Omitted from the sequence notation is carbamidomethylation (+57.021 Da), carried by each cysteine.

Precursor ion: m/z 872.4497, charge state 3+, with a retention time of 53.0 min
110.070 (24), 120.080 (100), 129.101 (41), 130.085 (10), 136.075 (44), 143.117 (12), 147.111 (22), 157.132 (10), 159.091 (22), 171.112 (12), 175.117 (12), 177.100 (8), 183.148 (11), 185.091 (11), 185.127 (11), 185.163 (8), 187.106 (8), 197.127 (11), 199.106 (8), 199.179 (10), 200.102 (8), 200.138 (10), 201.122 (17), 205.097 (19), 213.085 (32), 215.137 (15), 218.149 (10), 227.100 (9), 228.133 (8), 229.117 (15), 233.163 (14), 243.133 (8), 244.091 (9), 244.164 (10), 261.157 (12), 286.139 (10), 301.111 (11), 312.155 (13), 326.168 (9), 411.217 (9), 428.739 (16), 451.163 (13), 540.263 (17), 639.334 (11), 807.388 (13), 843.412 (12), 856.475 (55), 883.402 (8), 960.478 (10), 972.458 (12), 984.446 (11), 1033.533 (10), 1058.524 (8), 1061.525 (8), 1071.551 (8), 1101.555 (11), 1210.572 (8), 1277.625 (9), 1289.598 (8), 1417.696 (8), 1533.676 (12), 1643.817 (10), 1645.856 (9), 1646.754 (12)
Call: FGMDVTLAHPEGYDLIPDVVEVAK, 0.90
Molecular formula: C119H183N27O37S
Error: +10.8 ppm
Bond coverage: 9 of 23
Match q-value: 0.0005
Order not fixed by the main ion series: F1-G2, M3-D4, T6-H9, P10-D14, P17-V22
Fragment annotation:
147.11	y1 +K
218.15	y2 +A
856.48	y8
428.74	y8++
1033.53	y19++
205.10	b2 +FG
451.16	b4 +MD
972.46	b9
1533.68	b14
1646.75	b15 +L
129.10	y1-H2O
130.09	y1-NH3
200.14	y2-H2O
201.12	y2-NH3
177.10	a2
143.12	internal-VA-CO
157.13	internal-LA-CO
171.11	internal-VA
185.09	internal-PD-CO
185.13	internal-LA
197.13	internal-TL-H2O
199.11	internal-PE-CO
213.09	internal-PD
215.14	internal-TL
227.10	internal-PE
229.12	internal-DL
312.16	internal-PDV
326.17	internal-IPD
540.26	internal-PDVVE
639.33	internal-PDVVEV
110.07	imm H
120.08	imm F
136.08	imm Y

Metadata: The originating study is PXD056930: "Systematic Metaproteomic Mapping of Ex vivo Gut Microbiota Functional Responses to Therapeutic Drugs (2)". Digestion protease: trypsin. Fragmentation by HCD; spectra measured on Orbitrap Exploris 480.